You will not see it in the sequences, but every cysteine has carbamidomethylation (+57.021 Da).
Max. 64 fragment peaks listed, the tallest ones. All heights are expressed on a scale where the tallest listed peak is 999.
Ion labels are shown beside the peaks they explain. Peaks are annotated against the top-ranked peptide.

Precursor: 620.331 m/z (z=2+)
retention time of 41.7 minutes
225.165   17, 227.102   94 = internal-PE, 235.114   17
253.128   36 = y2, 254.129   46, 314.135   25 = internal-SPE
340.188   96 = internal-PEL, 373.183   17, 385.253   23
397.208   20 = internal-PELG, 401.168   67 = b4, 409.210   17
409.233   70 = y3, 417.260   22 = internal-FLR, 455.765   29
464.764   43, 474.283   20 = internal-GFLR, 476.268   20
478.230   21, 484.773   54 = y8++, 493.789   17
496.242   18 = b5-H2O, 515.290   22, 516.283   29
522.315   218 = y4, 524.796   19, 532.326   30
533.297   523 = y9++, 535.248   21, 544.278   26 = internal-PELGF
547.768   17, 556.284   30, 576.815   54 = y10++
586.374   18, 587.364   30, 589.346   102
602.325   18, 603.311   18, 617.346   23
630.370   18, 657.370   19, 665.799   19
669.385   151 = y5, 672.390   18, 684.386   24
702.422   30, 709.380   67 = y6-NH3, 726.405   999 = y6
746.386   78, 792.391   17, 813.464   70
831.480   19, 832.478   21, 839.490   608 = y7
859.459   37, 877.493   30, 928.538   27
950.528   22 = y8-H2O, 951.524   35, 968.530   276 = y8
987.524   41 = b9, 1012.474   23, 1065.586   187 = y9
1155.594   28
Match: SSPELGFLRPH
Chance of being right: 0.99
PTMs: none
Theoretical neutral mass: 1238.6408 Da
Explained intensity: 76%
Peptide ends: one end was not made by the enzyme
Order taken from the database: P10-H11

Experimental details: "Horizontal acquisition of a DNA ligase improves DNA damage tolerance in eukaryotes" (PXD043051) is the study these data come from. Origin (species): Adineta vaga. Recorded for this sample: material: whole animal soluble protein extract. Proteins were subjected to digestion with trypsin. Measurements were performed with timsTOF Pro as the instrument.